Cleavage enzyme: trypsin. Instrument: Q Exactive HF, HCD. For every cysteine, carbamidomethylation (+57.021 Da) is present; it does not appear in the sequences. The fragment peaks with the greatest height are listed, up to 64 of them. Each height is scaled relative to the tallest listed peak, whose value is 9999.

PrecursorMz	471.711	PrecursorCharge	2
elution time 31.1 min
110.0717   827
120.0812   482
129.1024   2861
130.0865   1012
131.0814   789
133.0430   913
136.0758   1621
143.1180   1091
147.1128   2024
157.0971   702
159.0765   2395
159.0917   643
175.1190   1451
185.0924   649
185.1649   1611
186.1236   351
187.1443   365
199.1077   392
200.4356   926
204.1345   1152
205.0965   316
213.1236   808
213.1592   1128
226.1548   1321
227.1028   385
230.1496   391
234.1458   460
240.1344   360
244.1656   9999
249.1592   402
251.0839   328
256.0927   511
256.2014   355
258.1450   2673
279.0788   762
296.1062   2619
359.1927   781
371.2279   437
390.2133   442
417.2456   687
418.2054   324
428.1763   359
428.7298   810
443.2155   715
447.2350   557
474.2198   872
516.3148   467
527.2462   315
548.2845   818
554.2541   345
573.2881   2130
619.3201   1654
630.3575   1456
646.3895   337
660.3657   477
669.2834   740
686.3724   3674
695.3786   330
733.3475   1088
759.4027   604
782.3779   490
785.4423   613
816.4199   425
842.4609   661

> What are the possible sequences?
CYATGWGK
Estimated probability: 0.99

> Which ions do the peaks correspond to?
147.1128 y1
204.1345 y2
390.2133 y3
447.2350 y4
548.2845 y5
619.3201 y6
782.3779 y7
129.1024 y1-H2O
130.0865 y1-NH3
186.1236 y2-H2O
133.0430 a1
296.1062 a2
136.0758 imm. Y
159.0917 imm. W
Probable second peptide in the scan: TGVLVDDPK/2 at m/z 472.26, with b2 159.0765, y2 244.1656, b3 258.1450, y3 359.1927, b4 371.2279, y4 474.2198, y5 573.2881, y6 686.3724, y7 785.4423, y8 842.4609